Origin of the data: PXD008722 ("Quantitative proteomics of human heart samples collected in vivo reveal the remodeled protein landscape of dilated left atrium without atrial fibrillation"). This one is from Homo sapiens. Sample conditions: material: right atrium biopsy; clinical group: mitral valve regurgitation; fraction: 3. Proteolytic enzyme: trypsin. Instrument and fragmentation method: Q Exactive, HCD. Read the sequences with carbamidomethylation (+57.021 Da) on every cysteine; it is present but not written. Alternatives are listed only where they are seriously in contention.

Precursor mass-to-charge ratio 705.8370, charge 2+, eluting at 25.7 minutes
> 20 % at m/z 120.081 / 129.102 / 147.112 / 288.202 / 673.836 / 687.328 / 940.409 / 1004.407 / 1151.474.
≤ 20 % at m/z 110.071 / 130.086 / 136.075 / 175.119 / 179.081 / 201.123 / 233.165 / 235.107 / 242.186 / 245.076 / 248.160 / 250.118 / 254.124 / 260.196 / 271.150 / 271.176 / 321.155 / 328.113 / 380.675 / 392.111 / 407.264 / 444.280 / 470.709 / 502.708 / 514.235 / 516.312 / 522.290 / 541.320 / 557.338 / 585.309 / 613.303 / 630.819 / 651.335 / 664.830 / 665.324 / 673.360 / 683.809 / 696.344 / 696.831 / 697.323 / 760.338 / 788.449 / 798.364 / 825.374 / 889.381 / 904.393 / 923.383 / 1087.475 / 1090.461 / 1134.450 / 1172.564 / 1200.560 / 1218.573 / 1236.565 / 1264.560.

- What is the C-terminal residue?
  K (lysine).

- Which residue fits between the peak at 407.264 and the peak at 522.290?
  Taking the difference yields 115.026, in agreement with aspartate (D), residue mass 115.027.

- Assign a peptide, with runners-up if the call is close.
  NRENVM[+15.9949]EDFLK [99%]

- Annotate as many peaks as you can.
  imm. F 120.081
y1-H2O+ 129.102
y1-NH3+ 130.086
y1+ 147.112
y2-H2O+ 242.186
b2-NH3+ 254.124
y2+ 260.196
b2+ 271.150
b6++ 380.675
M[+15.9949]ED internal 392.111
y3+ 407.264
b8++ 502.708
b4+ 514.235
y4+ 522.290
a5+ 585.309
b5+ 613.303
y5+ 651.335
precursor-CH4SO++ 673.836
b6-CH4SO+ 696.344
precursor-H2O++ 696.831
precursor-NH3++ 697.323
b6+ 760.338
y6+ 798.364
b7+ 889.381
b8-CH4SO+ 940.409
b8+ 1004.407
b9-CH4SO+ 1087.475
b9-NH3+ 1134.450
b9+ 1151.474
b10-CH4SO+ 1200.560
a10+ 1236.565
b10+ 1264.560